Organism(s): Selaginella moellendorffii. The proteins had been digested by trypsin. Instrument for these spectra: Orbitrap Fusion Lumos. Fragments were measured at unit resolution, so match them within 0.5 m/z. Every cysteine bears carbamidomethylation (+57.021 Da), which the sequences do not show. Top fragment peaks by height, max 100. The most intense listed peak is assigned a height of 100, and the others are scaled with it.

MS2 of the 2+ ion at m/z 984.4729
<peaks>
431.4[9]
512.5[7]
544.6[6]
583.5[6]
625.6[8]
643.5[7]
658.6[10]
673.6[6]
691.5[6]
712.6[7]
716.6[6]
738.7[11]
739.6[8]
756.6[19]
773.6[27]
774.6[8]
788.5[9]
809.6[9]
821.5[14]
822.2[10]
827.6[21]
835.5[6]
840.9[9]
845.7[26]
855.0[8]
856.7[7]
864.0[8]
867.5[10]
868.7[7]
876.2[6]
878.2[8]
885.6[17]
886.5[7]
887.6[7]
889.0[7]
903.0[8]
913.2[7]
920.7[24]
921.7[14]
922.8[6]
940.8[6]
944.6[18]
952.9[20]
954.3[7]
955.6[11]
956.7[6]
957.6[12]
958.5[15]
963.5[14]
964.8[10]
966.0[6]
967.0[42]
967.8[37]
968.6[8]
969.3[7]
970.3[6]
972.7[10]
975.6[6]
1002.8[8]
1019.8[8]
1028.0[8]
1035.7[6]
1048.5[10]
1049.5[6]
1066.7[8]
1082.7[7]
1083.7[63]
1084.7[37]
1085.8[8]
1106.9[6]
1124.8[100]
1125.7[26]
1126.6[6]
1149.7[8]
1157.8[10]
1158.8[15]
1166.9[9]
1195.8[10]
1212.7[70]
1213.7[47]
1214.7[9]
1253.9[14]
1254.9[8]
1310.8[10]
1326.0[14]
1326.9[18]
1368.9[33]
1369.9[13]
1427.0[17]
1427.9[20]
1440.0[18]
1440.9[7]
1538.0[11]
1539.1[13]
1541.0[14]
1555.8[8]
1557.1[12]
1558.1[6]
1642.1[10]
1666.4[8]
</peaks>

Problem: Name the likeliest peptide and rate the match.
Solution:
1) IEGLETLEYM[+15.9949]DNLQQR, probability 99%

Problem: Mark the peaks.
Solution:
y3: 431.4
y4: 544.6
b6-18: 625.6
b6: 643.5
y5: 658.6
b7-18: 738.7
b7: 756.6
y6: 773.6
y6 iso1: 774.6
b8: 885.6
b8 iso1: 886.5
y7: 920.7
y7 iso1: 921.7
y8-17: 1066.7
y8: 1083.7
y8 iso1: 1084.7
b10: 1195.8
y9: 1212.7
y9 iso1: 1213.7
b11: 1310.8
y11: 1427.0
y12: 1555.8